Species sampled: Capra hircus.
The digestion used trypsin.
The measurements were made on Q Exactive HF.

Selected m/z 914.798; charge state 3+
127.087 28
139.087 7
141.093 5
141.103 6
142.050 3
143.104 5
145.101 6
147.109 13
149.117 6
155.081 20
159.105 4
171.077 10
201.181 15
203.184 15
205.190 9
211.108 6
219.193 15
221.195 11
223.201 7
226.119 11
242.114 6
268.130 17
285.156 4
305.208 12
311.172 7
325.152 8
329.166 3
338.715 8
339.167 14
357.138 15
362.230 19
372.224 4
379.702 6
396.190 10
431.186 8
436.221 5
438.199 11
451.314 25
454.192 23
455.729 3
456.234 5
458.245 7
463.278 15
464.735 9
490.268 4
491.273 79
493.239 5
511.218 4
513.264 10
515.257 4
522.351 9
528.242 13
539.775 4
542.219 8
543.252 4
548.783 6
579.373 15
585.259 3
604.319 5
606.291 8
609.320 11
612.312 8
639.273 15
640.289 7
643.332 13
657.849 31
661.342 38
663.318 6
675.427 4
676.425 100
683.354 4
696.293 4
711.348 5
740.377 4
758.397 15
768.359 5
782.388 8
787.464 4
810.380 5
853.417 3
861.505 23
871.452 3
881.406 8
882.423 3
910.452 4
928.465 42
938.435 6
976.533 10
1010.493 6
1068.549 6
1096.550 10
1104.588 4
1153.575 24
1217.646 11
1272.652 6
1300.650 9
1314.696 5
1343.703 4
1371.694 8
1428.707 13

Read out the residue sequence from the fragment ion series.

Precursor: m/z 914.798; charge: 3+; neutral mass: 2741.372 Da.

The y ladder begins at 19.018 (water plus a proton) and is read from the C-terminus:
y1 451.314: +432.296 = K(+304.21)
y2 522.351: +71.037 = A
y3 579.373: +57.022 = G
y4 676.425: +97.052 = P
y6 861.505: +185.080 = a gap that fits A + N, or G + Q (order open)
y7 976.533: +115.028 = D
y 1104.588: +128.055 = a gap that fits Q, or A + G (order open)
y 1217.646: +113.058 = P(+15.99)
y 1314.696: +97.050 = P
Intact peptide (MH+) less the final y ion: 1427.68 = a gap that this step does not resolve

b-ion series, N-terminus onward, starting at 1.007 (a proton):
b1 362.230: +361.223 = G with the terminal +304.21
b2 491.273: +129.043 = E
b3 604.319: +113.046 = P(+15.99)
b4 661.342: +57.023 = G
b5 758.397: +97.055 = P
b6 871.452: +113.055 = P(+15.99)
b7 928.465: +57.013 = G
b9 1096.550: +168.085 = a gap that fits A + P (order open)
b10 1153.575: +57.025 = G
b11 1300.650: +147.075 = F
b12 1371.694: +71.044 = A
b13 1428.707: +57.013 = G

The steps fix [iTRAQ8plex]-GEP[Oxidation]GPP[Oxidation]G[gap 168.085]GFAGPP[Oxidation][gap 128.055]D[gap 185.080]PGAK[iTRAQ8plex], where a mass stands for residues that they leave open.

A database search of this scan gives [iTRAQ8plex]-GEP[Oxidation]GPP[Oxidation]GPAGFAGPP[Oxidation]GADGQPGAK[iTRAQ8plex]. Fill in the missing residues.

PA weighs 168.090, for the gap of 168.085.
GA weighs 128.059, for the gap of 128.055.
GQ weighs 185.080, for the gap of 185.080.
Calculated mass 2741.387 Da; observed 2741.372 Da.

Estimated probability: 0.90
What each peak is:
GP-CO internal 127.087
GP internal 155.081
P[Oxidation]G internal 171.077
PP[Oxidation] internal 211.108
QP internal 226.119
P[Oxidation]GA internal 242.114
P[Oxidation]GP internal 268.130
cleaved tag 305.208
y4++ 338.715
P[Oxidation]GPA internal 339.167
P[Oxidation]GAD internal 357.138
b1 362.230
P[Oxidation]GPP[Oxidation]G internal 438.199
y1 451.314
PP[Oxidation]GAD internal 454.192
a2 463.278
b2 491.273
PP[Oxidation]GPAG internal 493.239
y2 522.351
P[Oxidation]GADGQ internal 542.219
P[Oxidation]GPAGF internal 543.252
y3 579.373
b3 604.319
y10++ 609.320
b4-H2O 643.332
y11++ 657.849
b4 661.342
y4 676.425
b5-H2O 740.377
b5 758.397
y5-NH3 787.464
b6-H2O 853.417
y6 861.505
b6 871.452
b7-H2O 910.452
b7 928.465
y7 976.533
b9 1096.550
y9 1104.588
b10 1153.575
y10 1217.646
a11 1272.652
b11 1300.650
y11 1314.696
b12 1371.694
b13 1428.707